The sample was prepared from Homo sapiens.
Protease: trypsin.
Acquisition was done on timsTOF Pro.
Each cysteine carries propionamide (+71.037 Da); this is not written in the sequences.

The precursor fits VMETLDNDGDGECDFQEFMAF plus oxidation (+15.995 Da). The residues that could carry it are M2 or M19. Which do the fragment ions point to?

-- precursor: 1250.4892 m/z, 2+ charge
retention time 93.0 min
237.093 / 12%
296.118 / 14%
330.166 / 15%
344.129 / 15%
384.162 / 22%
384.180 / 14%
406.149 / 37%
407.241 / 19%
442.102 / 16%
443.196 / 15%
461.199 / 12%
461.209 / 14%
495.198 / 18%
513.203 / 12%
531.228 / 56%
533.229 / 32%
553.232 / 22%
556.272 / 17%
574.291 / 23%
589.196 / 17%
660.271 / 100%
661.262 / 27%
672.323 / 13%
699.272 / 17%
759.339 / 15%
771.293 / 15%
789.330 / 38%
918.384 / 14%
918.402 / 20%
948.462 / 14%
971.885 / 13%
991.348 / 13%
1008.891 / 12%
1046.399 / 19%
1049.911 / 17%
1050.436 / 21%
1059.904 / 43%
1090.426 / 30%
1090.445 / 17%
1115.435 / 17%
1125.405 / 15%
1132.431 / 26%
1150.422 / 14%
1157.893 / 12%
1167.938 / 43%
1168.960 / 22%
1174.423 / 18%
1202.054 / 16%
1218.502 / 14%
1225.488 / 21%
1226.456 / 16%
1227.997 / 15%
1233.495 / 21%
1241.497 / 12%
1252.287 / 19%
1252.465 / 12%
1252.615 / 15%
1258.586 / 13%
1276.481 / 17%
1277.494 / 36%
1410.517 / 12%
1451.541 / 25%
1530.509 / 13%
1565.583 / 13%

Judged by y4 at 531.228, b5 at 574.291 and y5 at 660.271, the fit is to M19 and not to M2. The residue carrying it is M19: VMETLDNDGDGECDFQEFM[Oxidation]AF.

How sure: confident
Annotated peaks: 384.162 y3, 531.228 y4, 660.271 y5, 1050.436 y8, 1410.517 y11, 461.209 b4, 574.291 b5, 918.384 b8, 1090.445 b10, 1276.481 b12, 1565.583 b14, 771.293 y6-NH3, 443.196 b4-H2O, 556.272 b5-H2O, 1241.497 p-H2O++, 330.166 internal TLD